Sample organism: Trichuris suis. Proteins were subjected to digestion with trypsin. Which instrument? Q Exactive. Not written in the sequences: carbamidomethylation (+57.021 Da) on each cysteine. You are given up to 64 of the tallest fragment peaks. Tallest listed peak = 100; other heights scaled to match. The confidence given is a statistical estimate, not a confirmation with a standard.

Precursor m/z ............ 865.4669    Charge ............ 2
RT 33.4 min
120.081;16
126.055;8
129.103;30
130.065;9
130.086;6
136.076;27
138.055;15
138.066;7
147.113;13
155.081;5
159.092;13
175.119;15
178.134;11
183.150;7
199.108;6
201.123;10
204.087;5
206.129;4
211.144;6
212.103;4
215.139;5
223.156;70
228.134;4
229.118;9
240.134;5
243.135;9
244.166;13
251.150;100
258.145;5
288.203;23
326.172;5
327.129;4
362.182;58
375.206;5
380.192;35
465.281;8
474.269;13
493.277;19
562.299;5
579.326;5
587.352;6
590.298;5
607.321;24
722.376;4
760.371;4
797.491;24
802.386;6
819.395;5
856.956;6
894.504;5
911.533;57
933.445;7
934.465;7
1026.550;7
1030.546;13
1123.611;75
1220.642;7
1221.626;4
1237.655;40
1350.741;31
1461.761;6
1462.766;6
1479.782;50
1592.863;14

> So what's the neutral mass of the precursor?
That works out to 1728.919 Da: (m/z − 1.00728) × 2.

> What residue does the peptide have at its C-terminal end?
It is arginine (R).

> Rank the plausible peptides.
* HLEINPDNPIIGELR (99%)

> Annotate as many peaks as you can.
y1 +R 175.119
y2 +L 288.203
y4 +GE 474.269
y5 +I 587.352
y7 +PI 797.491
y8 +N 911.533
y9 +D 1026.550
y10 +P 1123.611
y11 +N 1237.655
y12 +I 1350.741
y13 +E 1479.782
y14 +L 1592.863
b2 +HL 251.150
b3 +E 380.192
b4 +I 493.277
b5 +N 607.321
b7 +PD 819.395
b8 +N 933.445
y8-NH3 894.504
y13-H2O 1461.761
y13-NH3 1462.766
b3-H2O 362.182
b5-NH3 590.298
a2 223.156
a4 465.281
a5 579.326
precursor-NH3++ 856.956
internal PI-CO 183.150
internal PI 211.144
internal NP 212.103
internal LE-CO 215.139
internal IN 228.134
internal LE 243.135
internal NPD 327.129

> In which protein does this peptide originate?
Heat shock protein 90 (M513_04276, A0A085NQG7), residues 626 to 640.

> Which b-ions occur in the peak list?
b2, b3, b4, b5, b7 and b8.

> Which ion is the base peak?
The ion b2 accounts for m/z 251.150: the first 2 residues (HL), charge 1+.